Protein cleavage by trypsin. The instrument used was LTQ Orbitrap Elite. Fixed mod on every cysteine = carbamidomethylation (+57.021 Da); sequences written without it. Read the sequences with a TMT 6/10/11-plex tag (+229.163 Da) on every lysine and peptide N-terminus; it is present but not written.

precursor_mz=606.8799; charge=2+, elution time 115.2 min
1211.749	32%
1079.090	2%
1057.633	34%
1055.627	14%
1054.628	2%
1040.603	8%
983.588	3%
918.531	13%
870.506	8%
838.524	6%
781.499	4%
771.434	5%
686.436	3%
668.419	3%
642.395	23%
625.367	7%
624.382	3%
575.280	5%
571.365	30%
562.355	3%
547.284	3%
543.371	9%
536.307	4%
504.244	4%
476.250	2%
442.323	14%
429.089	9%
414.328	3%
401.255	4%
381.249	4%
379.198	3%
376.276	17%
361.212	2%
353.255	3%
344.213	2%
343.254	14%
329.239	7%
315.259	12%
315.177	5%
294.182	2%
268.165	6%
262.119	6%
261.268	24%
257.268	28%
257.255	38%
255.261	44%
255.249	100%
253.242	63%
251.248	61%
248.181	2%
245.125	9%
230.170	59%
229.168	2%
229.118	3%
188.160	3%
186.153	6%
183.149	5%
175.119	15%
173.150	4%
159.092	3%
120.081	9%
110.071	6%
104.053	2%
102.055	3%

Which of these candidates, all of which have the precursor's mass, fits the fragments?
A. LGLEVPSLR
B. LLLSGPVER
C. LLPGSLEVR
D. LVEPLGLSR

D, LVEPLGLSR.

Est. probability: 99%
What each peak is:
230.170	intact tag
571.365	b3
642.395	y6
175.119	y1
442.323	b2
343.254	b1
315.259	a1
245.125	y2-NH3
543.371	a3
870.506	y8
625.367	y6-NH3
838.524	b6
771.434	y7
781.499	b5
414.328	a2
624.382	y6-H2O
668.419	b4
102.055	imm E